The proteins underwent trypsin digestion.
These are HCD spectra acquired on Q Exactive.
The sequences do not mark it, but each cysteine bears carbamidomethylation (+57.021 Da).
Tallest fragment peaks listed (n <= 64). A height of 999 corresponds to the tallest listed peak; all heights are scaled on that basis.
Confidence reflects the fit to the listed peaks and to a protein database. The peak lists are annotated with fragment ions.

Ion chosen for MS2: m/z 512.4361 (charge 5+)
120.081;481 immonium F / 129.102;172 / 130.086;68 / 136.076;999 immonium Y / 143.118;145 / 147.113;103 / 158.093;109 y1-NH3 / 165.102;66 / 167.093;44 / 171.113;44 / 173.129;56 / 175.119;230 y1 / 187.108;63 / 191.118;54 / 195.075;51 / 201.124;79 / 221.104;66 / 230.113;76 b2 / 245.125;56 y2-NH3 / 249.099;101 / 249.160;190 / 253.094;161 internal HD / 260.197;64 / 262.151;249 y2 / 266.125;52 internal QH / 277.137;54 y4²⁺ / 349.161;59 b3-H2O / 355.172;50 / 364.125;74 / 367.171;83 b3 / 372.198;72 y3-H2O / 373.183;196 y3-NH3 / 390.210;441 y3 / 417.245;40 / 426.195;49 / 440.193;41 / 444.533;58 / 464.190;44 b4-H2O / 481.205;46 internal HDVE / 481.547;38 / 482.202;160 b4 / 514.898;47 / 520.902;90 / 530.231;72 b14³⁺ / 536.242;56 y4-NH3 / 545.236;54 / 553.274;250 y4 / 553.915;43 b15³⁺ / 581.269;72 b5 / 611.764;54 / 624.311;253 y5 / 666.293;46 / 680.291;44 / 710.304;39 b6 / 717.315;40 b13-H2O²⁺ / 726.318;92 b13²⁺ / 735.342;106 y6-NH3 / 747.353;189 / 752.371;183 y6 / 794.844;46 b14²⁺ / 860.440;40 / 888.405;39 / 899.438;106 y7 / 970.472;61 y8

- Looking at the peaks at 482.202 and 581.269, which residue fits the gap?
  A residue mass of 99.068, that of valine (V), matches the observed gap of 99.067.

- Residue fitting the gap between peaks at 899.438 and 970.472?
  Gap of 71.034 observed, consistent with residue mass 71.037 for alanine (A).

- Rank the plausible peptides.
  #1 TQHDVEVM[Oxidation]THEAGHAFQAYQSR	99%

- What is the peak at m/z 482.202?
  The m/z 482.202 peak is b4, meaning the first 4 residues (TQHD), charge 1+.

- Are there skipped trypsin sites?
  No missed sites.

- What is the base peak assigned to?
  The ion observed at m/z 136.076 is immonium Y. It represents the immonium ion of tyrosine.